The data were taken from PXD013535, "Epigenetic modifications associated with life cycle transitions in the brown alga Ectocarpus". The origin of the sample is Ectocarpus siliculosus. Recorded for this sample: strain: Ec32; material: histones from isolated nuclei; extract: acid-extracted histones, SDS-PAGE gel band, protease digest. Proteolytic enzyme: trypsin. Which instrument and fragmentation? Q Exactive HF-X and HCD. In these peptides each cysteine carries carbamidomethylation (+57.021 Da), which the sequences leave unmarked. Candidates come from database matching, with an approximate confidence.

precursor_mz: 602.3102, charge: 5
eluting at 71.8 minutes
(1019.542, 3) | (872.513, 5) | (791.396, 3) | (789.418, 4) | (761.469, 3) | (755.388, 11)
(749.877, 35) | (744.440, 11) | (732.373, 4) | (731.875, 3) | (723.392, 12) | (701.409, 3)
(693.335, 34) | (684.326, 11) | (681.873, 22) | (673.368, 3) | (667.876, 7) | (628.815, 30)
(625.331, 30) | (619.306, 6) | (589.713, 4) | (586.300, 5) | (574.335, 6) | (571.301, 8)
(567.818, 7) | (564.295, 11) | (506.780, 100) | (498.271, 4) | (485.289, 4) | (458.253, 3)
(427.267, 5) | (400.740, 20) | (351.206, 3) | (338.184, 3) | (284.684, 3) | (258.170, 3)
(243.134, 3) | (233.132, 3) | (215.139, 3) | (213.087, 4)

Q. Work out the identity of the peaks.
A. 506.780 is y_9^2, 749.877 is y_13^2, 693.335 is y_12^2, 628.815 is y_11^2, 625.331 is b_11^2, 681.873 is b_12^2, 400.740 is y_7^2, 744.440 is b_7, 755.388 is b_13^2, 564.295 is y_10^2, 684.326 is y_12-H2O^2, 567.818 is b_10^2, 574.335 is b_5, 427.267 is b_4, 213.087 is internal-DP, 498.271 is y_9-NH3^2, 458.253 is y_8^2, 701.409 is y_6, 351.206 is y_6^2, 243.134 is internal-IE, 215.139 is internal-IE-CO

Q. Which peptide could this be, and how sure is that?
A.
1) KLNAFGLKFDDLM(+15.99)IEEDPDVAEAVRR - confident

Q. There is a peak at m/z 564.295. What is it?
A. Identity of m/z 564.295: y_10^2 - the last 10 residues (DPDVAEAVRR), charge 2+.